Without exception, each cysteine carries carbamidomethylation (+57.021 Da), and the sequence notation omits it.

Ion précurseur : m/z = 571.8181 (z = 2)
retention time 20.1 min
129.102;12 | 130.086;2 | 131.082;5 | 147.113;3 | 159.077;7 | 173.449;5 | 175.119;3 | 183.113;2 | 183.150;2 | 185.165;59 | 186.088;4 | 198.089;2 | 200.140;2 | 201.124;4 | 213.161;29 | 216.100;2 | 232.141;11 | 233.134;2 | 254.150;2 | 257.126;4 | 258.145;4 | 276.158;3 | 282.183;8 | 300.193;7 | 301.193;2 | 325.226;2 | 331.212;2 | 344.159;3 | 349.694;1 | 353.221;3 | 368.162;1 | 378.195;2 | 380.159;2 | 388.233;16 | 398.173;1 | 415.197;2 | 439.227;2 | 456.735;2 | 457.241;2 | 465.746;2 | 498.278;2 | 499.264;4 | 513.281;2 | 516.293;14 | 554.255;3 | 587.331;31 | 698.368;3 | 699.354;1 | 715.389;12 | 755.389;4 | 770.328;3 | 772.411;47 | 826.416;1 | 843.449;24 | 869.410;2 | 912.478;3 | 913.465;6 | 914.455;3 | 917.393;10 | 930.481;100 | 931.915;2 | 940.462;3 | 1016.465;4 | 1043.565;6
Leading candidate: VLSAGQAQGVGR
Confidence: high
Formula: C47H83N17O16
Monoisotopic mass: 1141.6204 Da
Explained intensity: 82%
Bonds covered: 11 of 11
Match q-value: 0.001
Source protein: Acetyl-CoA C-acetyltransferase (atoB, D5RE94)
Cleavage: one end was not made by the enzyme
Stretches of unproven order: none
Fragment matches: 175.119 (y1) | 232.141 (y2) | 331.212 (y3) | 388.233 (y4) | 516.293 (y5) | 587.331 (y6) | 715.389 (y7) | 772.411 (y8) | 843.449 (y9) | 930.481 (y10) | 465.746 (y10++) | 1043.565 (y11) | 213.161 (b2) | 300.193 (b3) | 499.264 (y5-NH3) | 698.368 (y7-NH3) | 755.389 (y8-NH3) | 378.195 (y8-NH3++) | 826.416 (y9-NH3) | 912.478 (y10-H2O) | 456.735 (y10-H2O++) | 513.281 (y11-H2O++) | 282.183 (b3-H2O) | 353.221 (b4-H2O) | 185.165 (a2) | 131.082 (internal SA-CO) | 159.077 (internal SA) | 183.113 (internal LS-H2O) | 186.088 (internal GQ) | 198.089 (internal SAG-H2O) | 201.124 (internal LS) | 216.100 (internal SAG) | 257.126 (internal AGQ) | 344.159 (internal SAGQ)

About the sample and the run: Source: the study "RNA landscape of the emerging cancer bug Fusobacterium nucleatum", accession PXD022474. The sample analysed here came from Fusobacterium nucleatum subsp. nucleatum ATCC 23726. The protease here was trypsin. Instrument: Orbitrap Fusion, HCD.